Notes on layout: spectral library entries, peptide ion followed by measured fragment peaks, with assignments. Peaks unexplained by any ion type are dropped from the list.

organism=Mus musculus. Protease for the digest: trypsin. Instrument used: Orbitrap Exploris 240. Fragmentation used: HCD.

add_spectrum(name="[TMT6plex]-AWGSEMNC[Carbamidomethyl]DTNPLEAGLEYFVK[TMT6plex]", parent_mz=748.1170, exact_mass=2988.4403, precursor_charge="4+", ms2={
    120.08: (44.0, "Imm-F"),
    136.08: (47.5, "Imm-Y"),
    183.15: (15.4, "internal-PL-CO"),
    211.14: (10.4, "internal-PL"),
    230.17: (21.6, "whole tag"),
    301.21: (7.8, "b1"),
    340.19: (15.2, "internal-PLE"),
    376.28: (100.0, "y1"),
    475.34: (61.3, "y2"),
    544.31: (9.1, "b3"),
    622.41: (43.6, "y3"),
    631.34: (11.3, "b4"),
    760.38: (45.1, "b5"),
    785.47: (32.2, "y4"),
    891.42: (22.7, "b6"),
    914.52: (15.8, "y5"),
    1005.46: (14.1, "b7"),
    1084.62: (11.6, "y7"),
    1495.61: (14.3, "b11")
})
Chance of being right: 99%

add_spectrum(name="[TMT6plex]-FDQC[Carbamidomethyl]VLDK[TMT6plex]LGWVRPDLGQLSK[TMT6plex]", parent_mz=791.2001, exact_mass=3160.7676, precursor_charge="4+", ms2={
    120.08: (33.7, "Imm-F"),
    159.09: (19.4, "Imm-W"),
    230.17: (100.0, "whole tag"),
    376.28: (36.4, "y1"),
    377.24: (16.4, "b1"),
    463.31: (40.4, "y2"),
    492.27: (54.1, "b2"),
    576.39: (24.2, "y3"),
    620.32: (14.4, "b3"),
    685.75: (85.4, "y14³⁺"),
    732.90: (24.3, "b8²⁺"),
    761.47: (28.8, "y5"),
    763.41: (64.2, "b15³⁺"),
    780.35: (24.2, "b4"),
    786.95: (26.3, "parent-NH3⁴⁺"),
    787.19: (27.3, "parent-NH3⁴⁺ isotope"),
    789.44: (14.6, "b9²⁺"),
    817.95: (14.6, "b10²⁺"),
    849.50: (21.2, "y13²⁺"),
    874.56: (63.6, "y6"),
    879.42: (16.4, "b5"),
    890.84: (21.7, "y19³⁺"),
    960.52: (15.4, "b12²⁺"),
    1086.64: (35.1, "y8"),
    1107.53: (61.3, "b7")
})
Chance of being right: 99%